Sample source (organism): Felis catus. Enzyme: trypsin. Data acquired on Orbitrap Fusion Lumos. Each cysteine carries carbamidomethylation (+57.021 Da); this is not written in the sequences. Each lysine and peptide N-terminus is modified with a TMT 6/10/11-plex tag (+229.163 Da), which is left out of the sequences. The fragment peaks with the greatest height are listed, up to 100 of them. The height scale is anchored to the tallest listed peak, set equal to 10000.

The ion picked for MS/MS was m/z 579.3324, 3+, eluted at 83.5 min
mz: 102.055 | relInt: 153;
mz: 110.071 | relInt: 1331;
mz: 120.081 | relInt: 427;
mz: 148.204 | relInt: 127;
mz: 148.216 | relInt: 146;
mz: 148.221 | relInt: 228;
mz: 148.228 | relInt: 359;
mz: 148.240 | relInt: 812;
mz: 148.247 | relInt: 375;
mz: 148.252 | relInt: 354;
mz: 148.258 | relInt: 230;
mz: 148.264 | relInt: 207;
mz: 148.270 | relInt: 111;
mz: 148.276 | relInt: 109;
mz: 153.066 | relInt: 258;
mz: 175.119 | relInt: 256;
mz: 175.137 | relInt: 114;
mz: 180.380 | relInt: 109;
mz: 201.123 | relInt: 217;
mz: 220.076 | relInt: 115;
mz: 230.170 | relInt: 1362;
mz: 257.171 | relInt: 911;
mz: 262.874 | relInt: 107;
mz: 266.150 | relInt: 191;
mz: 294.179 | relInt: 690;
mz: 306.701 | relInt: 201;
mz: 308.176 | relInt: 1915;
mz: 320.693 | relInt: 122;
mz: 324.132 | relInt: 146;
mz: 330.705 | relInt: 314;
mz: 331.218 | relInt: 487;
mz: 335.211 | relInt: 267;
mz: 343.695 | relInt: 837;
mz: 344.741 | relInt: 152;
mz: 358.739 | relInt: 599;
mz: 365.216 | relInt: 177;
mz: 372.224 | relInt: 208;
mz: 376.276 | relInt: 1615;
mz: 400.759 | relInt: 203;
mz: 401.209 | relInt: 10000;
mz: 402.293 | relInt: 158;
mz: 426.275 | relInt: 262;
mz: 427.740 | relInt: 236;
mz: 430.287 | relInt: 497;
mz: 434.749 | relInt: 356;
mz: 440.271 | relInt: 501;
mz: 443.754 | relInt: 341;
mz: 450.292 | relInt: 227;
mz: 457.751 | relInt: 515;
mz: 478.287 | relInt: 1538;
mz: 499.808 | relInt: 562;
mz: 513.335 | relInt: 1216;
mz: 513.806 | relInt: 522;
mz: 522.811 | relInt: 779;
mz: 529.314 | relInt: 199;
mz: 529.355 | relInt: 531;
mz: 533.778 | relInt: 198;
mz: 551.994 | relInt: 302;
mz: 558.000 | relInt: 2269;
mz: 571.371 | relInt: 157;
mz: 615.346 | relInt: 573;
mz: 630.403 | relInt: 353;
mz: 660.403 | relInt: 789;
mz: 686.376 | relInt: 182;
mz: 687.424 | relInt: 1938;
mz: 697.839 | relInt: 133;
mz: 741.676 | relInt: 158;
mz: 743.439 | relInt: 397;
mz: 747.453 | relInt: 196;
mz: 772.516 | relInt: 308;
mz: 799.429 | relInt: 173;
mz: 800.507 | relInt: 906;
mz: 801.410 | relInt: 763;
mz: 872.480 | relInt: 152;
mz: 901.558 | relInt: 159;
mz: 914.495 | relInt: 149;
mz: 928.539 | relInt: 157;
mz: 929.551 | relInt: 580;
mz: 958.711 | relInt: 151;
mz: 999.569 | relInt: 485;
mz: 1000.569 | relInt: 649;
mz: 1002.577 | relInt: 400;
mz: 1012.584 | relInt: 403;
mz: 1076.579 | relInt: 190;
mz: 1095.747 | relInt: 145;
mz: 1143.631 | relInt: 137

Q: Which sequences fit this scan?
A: TVVTGIEM[Oxidation]FHK (99%)

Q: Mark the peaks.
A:
376.276,y1
513.335,y2
257.171,y2++
660.403,y3
330.705,y3++
331.218,b1
430.287,b2
529.355,b3
630.403,b4
687.424,b5
800.507,b6
929.551,b7
1076.579,b8
743.439,y4-CH4SO
872.480,y5-CH4SO
1143.631,y8-CH4SO
1012.584,b8-CH4SO
402.293,a2
772.516,a6
901.558,a7
558.000,prec-CH4SO+++
102.055,imm. E
110.071,imm. H
120.081,imm. F
230.170,tag ion

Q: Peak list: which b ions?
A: b1, b2, b3, b4, b5, b6, b7 and b8.

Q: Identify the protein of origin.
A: Elongation factor Tu (TUFM, A0ABI7Z494), residues 572 to 582.

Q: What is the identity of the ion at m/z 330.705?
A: m/z: 330.705 | Ion: y3++ | Description: the last 3 residues (FHK), charge 2+

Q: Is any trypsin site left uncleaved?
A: Zero missed sites.